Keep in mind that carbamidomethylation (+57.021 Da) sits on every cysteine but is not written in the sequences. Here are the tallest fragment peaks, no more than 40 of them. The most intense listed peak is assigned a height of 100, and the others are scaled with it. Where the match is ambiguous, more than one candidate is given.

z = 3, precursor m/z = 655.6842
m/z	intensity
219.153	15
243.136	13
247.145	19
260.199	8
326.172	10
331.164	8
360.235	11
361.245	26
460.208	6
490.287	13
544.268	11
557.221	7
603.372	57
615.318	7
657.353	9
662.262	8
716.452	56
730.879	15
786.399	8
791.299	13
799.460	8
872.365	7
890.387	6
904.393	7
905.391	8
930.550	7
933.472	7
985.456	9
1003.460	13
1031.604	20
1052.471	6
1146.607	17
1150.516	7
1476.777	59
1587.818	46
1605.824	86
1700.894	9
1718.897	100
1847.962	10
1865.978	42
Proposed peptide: VFIESDKDTDVLLETLK - 0.99
Intensity explained: 80%
Bonds covered: 13 of 16
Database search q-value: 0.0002
Neutral mass: 1964.031 Da
Peak identities: 219.153 (a2), 243.136 (int. IE), 247.145 (b2), 260.199 (y2), 331.164 (int. SDK), 360.235 (b3), 361.245 (y3), 490.287 (y4), 603.372 (y5), 716.452 (y6), 930.550 (y8), 933.472 (y16(2+)), 1031.604 (y9), 1146.607 (y10), 1150.516 (b10), 1476.777 (y13), 1587.818 (y14-H2O), 1605.824 (y14), 1700.894 (y15-H2O), 1718.897 (y15), 1847.962 (y16-H2O), 1865.978 (y16)

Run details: Protein digestion was performed with trypsin. Mass spectrometer used: timsTOF Pro.